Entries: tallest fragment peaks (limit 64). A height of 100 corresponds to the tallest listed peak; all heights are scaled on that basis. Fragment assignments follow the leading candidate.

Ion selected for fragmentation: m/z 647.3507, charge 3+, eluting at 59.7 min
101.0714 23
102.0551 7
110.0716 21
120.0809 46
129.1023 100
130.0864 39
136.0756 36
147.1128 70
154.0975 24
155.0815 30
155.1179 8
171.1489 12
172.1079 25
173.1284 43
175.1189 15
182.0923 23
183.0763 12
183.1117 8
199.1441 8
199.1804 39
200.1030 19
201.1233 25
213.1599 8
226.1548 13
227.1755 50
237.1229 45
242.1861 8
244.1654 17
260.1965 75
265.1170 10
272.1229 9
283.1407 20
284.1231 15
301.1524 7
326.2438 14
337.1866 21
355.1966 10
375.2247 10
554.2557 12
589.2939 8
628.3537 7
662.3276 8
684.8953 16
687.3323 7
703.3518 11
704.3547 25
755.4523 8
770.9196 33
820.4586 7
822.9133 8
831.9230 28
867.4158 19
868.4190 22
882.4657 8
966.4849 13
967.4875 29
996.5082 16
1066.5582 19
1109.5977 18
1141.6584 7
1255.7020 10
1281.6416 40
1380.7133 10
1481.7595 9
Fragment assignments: 147.11 (y1); 260.20 (y2); 375.22 (y3); 1141.66 (y10); 1255.70 (y11); 628.35 (y11²⁺); 684.90 (y12²⁺); 770.92 (y14²⁺); 820.46 (y15²⁺); 200.10 (b2); 301.15 (b3); 129.10 (y1-H2O); 130.09 (y1-NH3); 242.19 (y2-H2O); 182.09 (b2-H2O); 183.08 (b2-NH3); 283.14 (b3-H2O); 284.12 (b3-NH3); 554.26 (b6-H2O); 831.92 (b16-H2O²⁺); 101.07 (a1); 172.11 (a2); 272.12 (int(VGD)); 102.06 (imm E)
Peptide candidates:
* QATVGDINTERPGILDLK 99%
Modifications: none; Chemical formula: C83H142N24O29; Calculated monoisotopic mass: 1939.0375 Da; Matched intensity: 43%; Protein match: Acyl-CoA-binding protein (DBI, P12026); Protein's organism: Sus scrofa; Measured neutral mass: 1939.030 Da

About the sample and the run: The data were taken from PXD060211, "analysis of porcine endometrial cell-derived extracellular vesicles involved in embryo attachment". The sample comes from Sus scrofa domesticus. The study asks how hormone treatment of primary porcine endometrial cells changes the protein cargo of their secreted extracellular vesicles and their effect on embryo attachment. Vesicles from untreated cells and from cells treated with diestrus-like estradiol plus progesterone were compared by proteomics, with three biological replicates per group. Recorded for this sample: strain: primary endometrial cells; material: extracellular vesicles from cell culture medium; medium: DMEM without fetal bovine serum. The digesting enzyme was trypsin. Spectra were acquired on Q Exactive.